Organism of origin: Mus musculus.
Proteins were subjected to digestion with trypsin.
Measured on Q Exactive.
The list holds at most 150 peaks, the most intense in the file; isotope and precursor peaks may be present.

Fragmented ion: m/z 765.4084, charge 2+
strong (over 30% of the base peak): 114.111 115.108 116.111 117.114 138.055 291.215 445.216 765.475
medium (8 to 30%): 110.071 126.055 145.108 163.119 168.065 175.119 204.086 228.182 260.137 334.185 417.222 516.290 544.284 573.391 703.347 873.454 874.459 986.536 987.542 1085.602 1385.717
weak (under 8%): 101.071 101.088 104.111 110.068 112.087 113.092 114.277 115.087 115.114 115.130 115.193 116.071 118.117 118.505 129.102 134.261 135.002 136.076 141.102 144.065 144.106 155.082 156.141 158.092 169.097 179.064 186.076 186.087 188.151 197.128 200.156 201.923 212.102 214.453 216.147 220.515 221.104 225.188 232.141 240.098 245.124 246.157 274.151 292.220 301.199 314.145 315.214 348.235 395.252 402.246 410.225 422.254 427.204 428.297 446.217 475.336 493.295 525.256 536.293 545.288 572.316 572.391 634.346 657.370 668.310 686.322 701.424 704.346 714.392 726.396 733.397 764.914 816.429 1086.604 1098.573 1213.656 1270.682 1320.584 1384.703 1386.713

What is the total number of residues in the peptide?
14 residues long.

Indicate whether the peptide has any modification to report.
The answer is yes: an iTRAQ 4-plex tag on the N-terminus.

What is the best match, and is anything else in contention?
1. [iTRAQ4plex]-DGQVIGIGAGQQSR | secure, 99%

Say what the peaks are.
{"101.071": "Q immonium", "112.087": "R-17 immonium", "114.111": "reporter", "115.108": "reporter", "115.114": "reporter", "116.111": "reporter", "117.114": "reporter", "118.117": "reporter 13C", "145.108": "whole tag", "158.092": "y1-17", "175.119": "y1", "186.087": "int GAG", "232.141": "a1", "245.124": "y2-17", "260.137": "b1", "314.145": "int GQQ", "417.222": "a3", "427.204": "b3-18", "445.216": "b3", "446.217": "b3 13C", "516.290": "a4", "544.284": "b4", "545.288": "b4 13C", "657.370": "b5", "686.322": "y7-17", "703.347": "y7", "704.346": "y7 13C", "714.392": "b6", "816.429": "y8", "873.454": "y9", "874.459": "y9 13C", "986.536": "y10", "987.542": "y10 13C", "1085.602": "y11", "1086.604": "y11 13C", "1213.656": "y12", "1270.682": "y13"}

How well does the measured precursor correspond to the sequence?
The computed m/z is 765.4113; the error is therefore -3.7 ppm.

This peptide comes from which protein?
Bifunctional purine biosynthesis protein ATIC (Atic, Q9CWJ9), residues 438 to 451.

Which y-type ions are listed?
y1, y7, y8, y9, y10, y11, y12 and y13.

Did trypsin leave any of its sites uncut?
No missed sites.